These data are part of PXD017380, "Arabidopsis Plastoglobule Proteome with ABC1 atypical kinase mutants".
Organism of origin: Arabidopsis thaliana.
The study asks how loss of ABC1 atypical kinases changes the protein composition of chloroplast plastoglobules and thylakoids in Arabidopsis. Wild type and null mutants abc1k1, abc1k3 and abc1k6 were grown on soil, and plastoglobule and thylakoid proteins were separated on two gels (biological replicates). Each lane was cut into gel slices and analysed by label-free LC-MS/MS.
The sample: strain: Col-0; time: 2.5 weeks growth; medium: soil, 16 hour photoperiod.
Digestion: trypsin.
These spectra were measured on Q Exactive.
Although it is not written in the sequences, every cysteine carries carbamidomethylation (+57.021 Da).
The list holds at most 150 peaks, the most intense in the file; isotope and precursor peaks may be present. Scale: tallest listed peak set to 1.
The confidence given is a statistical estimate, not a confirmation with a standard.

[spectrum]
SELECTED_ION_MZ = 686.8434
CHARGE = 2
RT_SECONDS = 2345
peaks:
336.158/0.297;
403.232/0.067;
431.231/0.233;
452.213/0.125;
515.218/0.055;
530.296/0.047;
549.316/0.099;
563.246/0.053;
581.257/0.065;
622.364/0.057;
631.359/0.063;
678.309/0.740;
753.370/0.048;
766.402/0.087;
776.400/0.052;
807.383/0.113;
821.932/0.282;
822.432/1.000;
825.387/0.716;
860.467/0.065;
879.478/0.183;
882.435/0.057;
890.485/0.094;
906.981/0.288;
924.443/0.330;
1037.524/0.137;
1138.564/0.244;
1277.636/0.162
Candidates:
- SFTLVFPESW(+31.99)K - 90%
Elemental formula: C66H93N13O19; Calculated monoisotopic mass: 1371.6711 Da; Precursor mass error: +0.9 ppm; Measured neutral mass: 1371.672 Da
Ion assignments:
ion	m/z
b_3	336.158
b_4-H2O	431.231
y_3	452.213
b_5-H2O	530.296
y_4-H2O	563.246
y_4	581.257
y_5	678.309
y_6-H2O	807.383
y_6	825.387
y_7	924.443
y_8	1037.524
y_9	1138.564